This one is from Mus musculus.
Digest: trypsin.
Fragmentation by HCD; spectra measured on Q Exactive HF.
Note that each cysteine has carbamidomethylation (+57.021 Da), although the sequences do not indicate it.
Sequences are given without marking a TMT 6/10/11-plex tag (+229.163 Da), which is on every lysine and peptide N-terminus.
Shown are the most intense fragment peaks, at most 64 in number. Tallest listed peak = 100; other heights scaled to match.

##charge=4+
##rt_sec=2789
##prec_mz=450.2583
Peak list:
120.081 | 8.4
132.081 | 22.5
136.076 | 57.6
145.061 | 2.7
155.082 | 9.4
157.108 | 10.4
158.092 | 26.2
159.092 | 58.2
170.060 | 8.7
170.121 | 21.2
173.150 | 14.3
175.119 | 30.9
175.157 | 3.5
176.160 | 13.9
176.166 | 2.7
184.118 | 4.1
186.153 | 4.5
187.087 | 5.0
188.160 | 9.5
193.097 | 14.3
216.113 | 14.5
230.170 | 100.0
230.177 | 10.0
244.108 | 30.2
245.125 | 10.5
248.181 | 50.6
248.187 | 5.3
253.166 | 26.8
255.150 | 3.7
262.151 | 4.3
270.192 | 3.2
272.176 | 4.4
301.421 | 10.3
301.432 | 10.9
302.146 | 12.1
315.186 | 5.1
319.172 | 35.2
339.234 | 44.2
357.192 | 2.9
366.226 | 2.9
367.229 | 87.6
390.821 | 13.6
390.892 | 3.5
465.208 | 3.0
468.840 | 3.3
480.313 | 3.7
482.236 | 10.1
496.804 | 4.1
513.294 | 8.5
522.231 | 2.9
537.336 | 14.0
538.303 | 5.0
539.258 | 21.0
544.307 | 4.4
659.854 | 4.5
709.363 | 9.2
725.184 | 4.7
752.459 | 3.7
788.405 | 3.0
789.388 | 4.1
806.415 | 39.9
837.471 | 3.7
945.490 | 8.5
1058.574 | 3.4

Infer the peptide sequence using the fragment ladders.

Precursor neutral mass is 1797.004 Da (m/z 450.2583, charge state 4+).

y ions read from the C-terminal end; the starting point is water plus a proton (19.018):
y1 175.119: +156.101 = R
y2 262.151: +87.032 = S
y3 319.172: +57.021 = G
y4 482.236: +163.064 = Y
y5 539.258: +57.022 = G
y7 709.363: +170.105 = tentatively A + V, or G + L/I, order unknown
y8 806.415: +97.052 = P
Gap from the last y ion to MH+: 991.60 = a gap that this step does not resolve

b series, read from the N-terminus, beginning at a proton (1.007):
b1 367.229: +366.222 = H with the terminal +229.16
b2 480.313: +113.084 = L/I
b3 537.336: +57.023 = G

Given the precursor mass, the b ion at 537.336 and the y ion at 806.415 break bonds that are 455.27 apart: a gap that this step does not resolve

Partial sequence: HLG{455.27}P{170.105}GYGSR. Mass does not tell L from I, so L stands for either.

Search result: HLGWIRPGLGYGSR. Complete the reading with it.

Gap 455.27 -> WIR (455.264)
Gap 170.105 -> GL (170.106)
Whole peptide: calculated 1797.000 Da, measured 1797.004.

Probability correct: 0.99
Interpreted peaks: 136.076: imm Y; 145.061: int. GS; 155.082: int. PG; 157.108: y1-H2O; 158.092: y1-NH3; 159.092: imm W; 175.119: y1; 184.118: b1^2; 216.113: int. GW-CO; 230.170: whole tag; 244.108: int. GW; 245.125: y2-NH3; 262.151: y2; 270.192: int. IR; 302.146: y3-NH3; 319.172: y3; 339.234: a1; 357.192: int. LGW; 367.229: b1; 465.208: y4-NH3; 480.313: b2; 482.236: y4; 496.804: b6^2; 513.294: int. GWIR; 522.231: y5-NH3; 537.336: b3; 538.303: y10^2; 539.258: y5; 659.854: y12^2; 709.363: y7; 788.405: y8-H2O; 789.388: y8-NH3; 806.415: y8; 945.490: y9-NH3; 1058.574: y10-NH3